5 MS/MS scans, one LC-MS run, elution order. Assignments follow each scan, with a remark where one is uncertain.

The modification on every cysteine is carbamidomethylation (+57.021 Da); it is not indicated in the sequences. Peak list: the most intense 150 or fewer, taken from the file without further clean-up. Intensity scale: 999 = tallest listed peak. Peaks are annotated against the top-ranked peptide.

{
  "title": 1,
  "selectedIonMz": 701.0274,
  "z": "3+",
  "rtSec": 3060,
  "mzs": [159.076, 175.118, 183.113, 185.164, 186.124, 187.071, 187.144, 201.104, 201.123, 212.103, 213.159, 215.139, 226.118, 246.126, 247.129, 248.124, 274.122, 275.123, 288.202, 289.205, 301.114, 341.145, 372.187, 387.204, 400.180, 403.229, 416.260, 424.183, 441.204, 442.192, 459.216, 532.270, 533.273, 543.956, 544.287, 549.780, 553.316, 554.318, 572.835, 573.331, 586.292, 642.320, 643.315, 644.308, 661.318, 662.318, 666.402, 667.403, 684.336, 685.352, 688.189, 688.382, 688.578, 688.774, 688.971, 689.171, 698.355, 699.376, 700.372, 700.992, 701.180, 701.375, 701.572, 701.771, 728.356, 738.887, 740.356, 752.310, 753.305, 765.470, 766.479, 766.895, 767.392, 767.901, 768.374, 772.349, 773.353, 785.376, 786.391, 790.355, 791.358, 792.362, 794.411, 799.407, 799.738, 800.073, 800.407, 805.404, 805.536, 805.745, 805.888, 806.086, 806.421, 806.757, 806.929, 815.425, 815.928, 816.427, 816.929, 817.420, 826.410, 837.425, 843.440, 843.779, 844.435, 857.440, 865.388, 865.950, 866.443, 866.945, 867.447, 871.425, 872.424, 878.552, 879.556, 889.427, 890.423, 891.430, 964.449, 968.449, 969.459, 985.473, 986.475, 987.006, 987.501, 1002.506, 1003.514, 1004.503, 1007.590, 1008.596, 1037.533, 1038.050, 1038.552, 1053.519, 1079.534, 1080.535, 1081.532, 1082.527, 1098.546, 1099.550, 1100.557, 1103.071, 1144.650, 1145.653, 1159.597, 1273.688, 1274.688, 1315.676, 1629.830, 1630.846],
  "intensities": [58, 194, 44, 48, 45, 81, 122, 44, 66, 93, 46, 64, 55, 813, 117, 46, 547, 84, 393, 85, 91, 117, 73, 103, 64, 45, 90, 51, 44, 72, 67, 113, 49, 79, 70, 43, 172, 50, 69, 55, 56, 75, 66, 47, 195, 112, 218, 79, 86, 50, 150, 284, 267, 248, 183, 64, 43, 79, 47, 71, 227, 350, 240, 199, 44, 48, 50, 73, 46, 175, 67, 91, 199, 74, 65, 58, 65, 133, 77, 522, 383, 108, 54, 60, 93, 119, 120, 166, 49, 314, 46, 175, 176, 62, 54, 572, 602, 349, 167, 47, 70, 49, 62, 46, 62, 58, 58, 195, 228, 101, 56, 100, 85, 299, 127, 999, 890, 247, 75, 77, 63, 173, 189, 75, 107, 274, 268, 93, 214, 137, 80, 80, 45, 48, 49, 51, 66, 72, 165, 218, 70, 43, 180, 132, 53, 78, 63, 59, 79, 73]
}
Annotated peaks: [(175.118, "y1 +R"), (288.202, "y2 +L"), (403.229, "y3 +D"), (532.270, "y4 +E"), (661.318, "y5 +E"), (790.355, "y6 +E"), (889.427, "y7 +V"), (1002.506, "y8 +I"), (187.071, "b2 +GE"), (301.114, "b3 +N"), (400.180, "b4 +V"), (642.320, "b5 +K(gg)"), (871.425, "b8 +SAA"), (985.473, "b9 +N"), (1098.546, "b10 +L"), (549.780, "b10^2+"), (772.349, "y6-H2O"), (968.449, "b9-NH3"), (1080.535, "b10-H2O"), (1081.532, "b10-NH3"), (159.076, "a2"), (372.187, "a4"), (289.205, "y2 13C"), (533.273, "y4 13C"), (662.318, "y5 13C"), (773.353, "y6-H2O 13C"), (791.358, "y6 13C"), (792.362, "y6 13C2"), (872.424, "b8 13C"), (890.423, "y7 13C"), (891.430, "y7 13C2"), (969.459, "b9-NH3 13C"), (986.475, "b9 13C"), (1003.514, "y8 13C"), (1082.527, "b10-NH3 13C"), (1099.550, "b10 13C"), (1100.557, "b10 13C2")]
Sequence: GENVK(gg)SAANLIVEEEDLR via the M+1 peak
Assignment confidence: confident
Theoretical neutral mass: 2099.0495 Da
Explained intensity: 33%
Order taken from the database: G1-E2, S6-A8

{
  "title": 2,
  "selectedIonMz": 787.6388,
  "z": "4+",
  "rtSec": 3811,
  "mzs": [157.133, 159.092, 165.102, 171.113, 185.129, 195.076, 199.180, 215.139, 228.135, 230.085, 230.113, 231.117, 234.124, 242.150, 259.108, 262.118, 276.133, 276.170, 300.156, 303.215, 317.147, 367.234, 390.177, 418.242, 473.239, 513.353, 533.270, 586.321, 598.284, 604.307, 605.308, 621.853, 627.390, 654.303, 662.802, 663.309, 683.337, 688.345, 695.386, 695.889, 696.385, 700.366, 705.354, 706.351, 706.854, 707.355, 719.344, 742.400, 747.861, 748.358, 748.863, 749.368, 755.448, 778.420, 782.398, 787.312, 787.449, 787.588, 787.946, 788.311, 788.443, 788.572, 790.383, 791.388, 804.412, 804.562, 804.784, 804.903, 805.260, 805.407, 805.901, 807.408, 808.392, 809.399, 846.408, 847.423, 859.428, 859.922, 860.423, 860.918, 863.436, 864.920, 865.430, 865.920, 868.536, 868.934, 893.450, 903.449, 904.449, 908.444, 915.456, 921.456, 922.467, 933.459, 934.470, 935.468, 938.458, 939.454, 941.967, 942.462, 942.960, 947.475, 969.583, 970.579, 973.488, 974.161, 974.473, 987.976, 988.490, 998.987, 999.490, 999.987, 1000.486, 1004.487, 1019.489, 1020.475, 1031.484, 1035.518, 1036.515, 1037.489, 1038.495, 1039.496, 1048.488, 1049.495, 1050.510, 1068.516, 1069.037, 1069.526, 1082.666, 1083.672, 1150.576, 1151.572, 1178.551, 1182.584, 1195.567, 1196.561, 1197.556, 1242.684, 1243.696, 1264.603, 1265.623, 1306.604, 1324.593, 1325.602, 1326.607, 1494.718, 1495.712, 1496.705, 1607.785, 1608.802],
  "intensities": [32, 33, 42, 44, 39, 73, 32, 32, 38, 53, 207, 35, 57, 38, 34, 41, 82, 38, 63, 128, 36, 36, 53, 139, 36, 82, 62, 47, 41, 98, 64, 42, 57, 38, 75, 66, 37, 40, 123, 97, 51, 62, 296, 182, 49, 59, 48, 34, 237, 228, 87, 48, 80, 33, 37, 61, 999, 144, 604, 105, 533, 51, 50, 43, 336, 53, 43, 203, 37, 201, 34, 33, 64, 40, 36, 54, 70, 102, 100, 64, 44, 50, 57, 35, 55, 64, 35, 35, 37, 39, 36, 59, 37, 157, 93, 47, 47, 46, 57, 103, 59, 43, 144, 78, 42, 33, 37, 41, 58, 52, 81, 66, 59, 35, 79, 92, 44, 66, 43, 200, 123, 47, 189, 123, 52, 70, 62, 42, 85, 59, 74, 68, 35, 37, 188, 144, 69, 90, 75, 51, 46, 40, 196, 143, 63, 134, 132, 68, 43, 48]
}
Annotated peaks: [(303.215, "y2 +RK"), (418.242, "y3 +D"), (533.270, "y4 +D"), (604.307, "y5 +A"), (705.354, "y6 +T"), (804.412, "y7 +V"), (933.459, "y8 +E"), (1048.488, "y9 +D"), (1195.567, "y10 +F"), (598.284, "y10^2+"), (1324.593, "y11 +E"), (662.802, "y11^2+"), (719.344, "y12^2+ +I"), (1494.718, "y13 +G"), (747.861, "y13^2+"), (1607.785, "y14 +L"), (941.967, "y16^2+ +FQ"), (998.987, "y17^2+ +N"), (230.113, "b2 +TQ"), (317.147, "b3 +S"), (807.408, "b7"), (908.444, "b8 +T"), (1037.489, "b9 +E"), (1150.576, "b10 +I"), (1264.603, "b11 +N"), (915.456, "y8-H2O"), (1031.484, "y9-NH3"), (1178.551, "y10-NH3"), (1306.604, "y11-H2O"), (654.303, "y11-NH3^2+"), (859.428, "y15-H2O^2+"), (859.922, "y15-NH3^2+"), (790.383, "b7-NH3"), (1019.489, "b9-H2O"), (1020.475, "b9-NH3"), (846.408, "b15-H2O^2+"), (903.449, "b16-NH3^2+"), (171.113, "internal LG"), (228.135, "internal IN"), (234.124, "internal NF-CO"), (242.150, "internal QL"), (262.118, "internal NF"), (276.133, "internal FQ"), (276.170, "internal FK"), (300.156, "internal GIE"), (390.177, "internal NFQ"), (473.239, "internal KNTE"), (231.117, "b2 13C"), (605.308, "y5 13C"), (663.309, "y11^2+ 13C"), (706.351, "y6 13C"), (707.355, "y6 13C2"), (748.358, "y13^2+ 13C"), (748.863, "y13^2+ 13C2"), (749.368, "y13^2+ 13C3"), (791.388, "b7-NH3 13C"), (860.423, "y15-NH3^2+ 13C"), (860.918, "y15-NH3^2+ 13C2"), (934.470, "y8 13C"), (935.468, "y8 13C2"), (942.462, "y16^2+ 13C"), (942.960, "y16^2+ 13C2"), (999.490, "y17^2+ 13C"), (999.987, "y17^2+ 13C2"), (1000.486, "y17^2+ 13C3"), (1038.495, "b9 13C"), (1039.496, "b9 13C2"), (1049.495, "y9 13C"), (1151.572, "b10 13C"), (1196.561, "y10 13C"), (1197.556, "y10 13C2"), (1325.602, "y11 13C"), (1326.607, "y11 13C2"), (1495.712, "y13 13C"), (1496.705, "y13 13C2")]
Sequence: TQSTFKNTEINFQLGIEFDEVTADDRK via the M+1 peak
Assignment confidence: confident
Theoretical neutral mass: 3145.5204 Da
Explained intensity: 51%
Order taken from the database: T1-Q2, T4-N7, F12-Q13, R26-K27

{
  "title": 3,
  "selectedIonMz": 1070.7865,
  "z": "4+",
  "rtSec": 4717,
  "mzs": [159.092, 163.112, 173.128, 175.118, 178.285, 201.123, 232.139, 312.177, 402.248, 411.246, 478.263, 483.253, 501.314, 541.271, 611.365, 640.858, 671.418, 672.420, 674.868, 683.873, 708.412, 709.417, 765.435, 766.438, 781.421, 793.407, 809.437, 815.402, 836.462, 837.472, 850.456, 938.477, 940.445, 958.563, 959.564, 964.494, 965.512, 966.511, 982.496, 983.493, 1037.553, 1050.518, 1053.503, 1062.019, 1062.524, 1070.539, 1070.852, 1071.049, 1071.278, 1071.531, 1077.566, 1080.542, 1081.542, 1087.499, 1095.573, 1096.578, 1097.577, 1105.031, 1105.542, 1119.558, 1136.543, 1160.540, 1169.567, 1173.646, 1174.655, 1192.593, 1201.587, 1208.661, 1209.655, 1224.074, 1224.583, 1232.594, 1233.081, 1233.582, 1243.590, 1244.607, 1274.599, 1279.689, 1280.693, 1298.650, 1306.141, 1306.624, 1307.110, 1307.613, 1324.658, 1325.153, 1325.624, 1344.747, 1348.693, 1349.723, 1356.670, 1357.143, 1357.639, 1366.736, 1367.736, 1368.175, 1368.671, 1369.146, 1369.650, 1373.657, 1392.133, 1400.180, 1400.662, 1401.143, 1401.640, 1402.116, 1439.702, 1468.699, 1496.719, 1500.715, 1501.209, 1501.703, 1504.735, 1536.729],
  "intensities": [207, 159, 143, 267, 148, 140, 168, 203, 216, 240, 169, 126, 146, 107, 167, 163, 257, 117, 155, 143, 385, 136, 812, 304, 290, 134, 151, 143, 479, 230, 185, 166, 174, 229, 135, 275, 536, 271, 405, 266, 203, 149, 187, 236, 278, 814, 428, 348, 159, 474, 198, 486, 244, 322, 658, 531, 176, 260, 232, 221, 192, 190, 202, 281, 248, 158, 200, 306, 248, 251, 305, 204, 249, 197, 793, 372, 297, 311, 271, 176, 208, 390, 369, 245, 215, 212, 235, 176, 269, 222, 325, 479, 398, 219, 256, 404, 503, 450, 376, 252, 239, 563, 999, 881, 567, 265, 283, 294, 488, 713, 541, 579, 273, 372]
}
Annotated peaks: [(175.118, "y1 +R"), (232.139, "y2 +G"), (402.248, "y4 +GL"), (501.314, "y5 +V"), (671.418, "y7 +GI"), (958.563, "y10 +STV"), (1173.646, "y12 +SQ"), (1077.566, "y20^2+"), (1169.567, "y22^2+ +SP"), (1306.141, "y24^2+ +SW"), (809.437, "b7"), (938.477, "b8 +E"), (1037.553, "b9 +V"), (640.858, "b11^2+ +KN(deam)"), (1119.558, "b20^2+"), (1496.719, "b26^2+"), (1136.543, "b30^3+"), (159.092, "W immonium"), (672.420, "y7 13C"), (959.564, "y10 13C"), (1174.655, "y12 13C")]
Sequence: RLPEAIEEVKN(deam)GGWSSWSPLWMCGYGLSQSTVGIVGLGR via the M+2 peak
Assignment confidence: probable
Theoretical neutral mass: 4277.1038 Da
Explained intensity: 13%
Order taken from the database: R1-E7, K10-N11, G12-S15, S16-W17, S18-P19, W21-G26, S28-Q29, T31-V32, G33-I34, G36-L37

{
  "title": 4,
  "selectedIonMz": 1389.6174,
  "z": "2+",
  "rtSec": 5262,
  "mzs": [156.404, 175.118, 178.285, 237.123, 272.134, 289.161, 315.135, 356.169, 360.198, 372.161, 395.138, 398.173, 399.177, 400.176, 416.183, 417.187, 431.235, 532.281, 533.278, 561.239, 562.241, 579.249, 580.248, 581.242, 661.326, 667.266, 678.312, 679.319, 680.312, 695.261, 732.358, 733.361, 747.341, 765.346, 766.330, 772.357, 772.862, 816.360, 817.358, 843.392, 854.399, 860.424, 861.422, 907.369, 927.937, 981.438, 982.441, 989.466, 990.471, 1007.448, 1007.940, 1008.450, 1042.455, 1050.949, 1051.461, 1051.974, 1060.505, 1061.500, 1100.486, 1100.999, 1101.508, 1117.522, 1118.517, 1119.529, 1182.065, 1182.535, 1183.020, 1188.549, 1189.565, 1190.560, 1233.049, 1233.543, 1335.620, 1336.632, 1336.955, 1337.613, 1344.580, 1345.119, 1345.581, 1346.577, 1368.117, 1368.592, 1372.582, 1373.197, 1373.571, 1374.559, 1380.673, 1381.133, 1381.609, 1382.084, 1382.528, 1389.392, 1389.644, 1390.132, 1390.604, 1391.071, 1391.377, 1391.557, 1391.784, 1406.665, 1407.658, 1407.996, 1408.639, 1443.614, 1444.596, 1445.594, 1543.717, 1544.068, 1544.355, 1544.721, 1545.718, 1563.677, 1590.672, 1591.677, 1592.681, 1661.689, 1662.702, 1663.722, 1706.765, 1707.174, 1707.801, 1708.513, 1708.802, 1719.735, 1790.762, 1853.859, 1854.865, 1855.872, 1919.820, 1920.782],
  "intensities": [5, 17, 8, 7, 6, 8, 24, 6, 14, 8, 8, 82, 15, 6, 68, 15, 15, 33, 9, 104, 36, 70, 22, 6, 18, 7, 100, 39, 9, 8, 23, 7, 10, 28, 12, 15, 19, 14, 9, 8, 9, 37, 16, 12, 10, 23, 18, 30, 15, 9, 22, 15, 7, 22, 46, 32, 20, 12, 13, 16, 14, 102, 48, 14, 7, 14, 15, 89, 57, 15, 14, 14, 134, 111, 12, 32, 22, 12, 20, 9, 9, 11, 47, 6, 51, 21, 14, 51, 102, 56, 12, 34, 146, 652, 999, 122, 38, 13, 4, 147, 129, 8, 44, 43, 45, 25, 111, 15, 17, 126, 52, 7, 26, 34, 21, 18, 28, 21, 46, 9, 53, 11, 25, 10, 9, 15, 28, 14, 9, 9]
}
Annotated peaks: nothing assigned
Sequence: no reliable match

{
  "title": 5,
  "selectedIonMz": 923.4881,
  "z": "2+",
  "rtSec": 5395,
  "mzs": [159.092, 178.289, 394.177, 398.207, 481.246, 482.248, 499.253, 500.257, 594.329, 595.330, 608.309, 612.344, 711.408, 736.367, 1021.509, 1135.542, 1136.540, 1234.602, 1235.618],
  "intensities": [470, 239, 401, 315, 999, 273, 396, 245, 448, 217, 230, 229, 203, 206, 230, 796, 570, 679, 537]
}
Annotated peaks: nothing assigned
Sequence: no peptide assigned

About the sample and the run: The origin of the sample is Mus musculus. The sample: material: tibialis anterior muscle (pooled); extract: diGly (K-ε-GG) ubiquitin remnant peptide enrichment. The peptides result from digestion with trypsin. Instrument used: Orbitrap Fusion Lumos. Fragmentation used: HCD.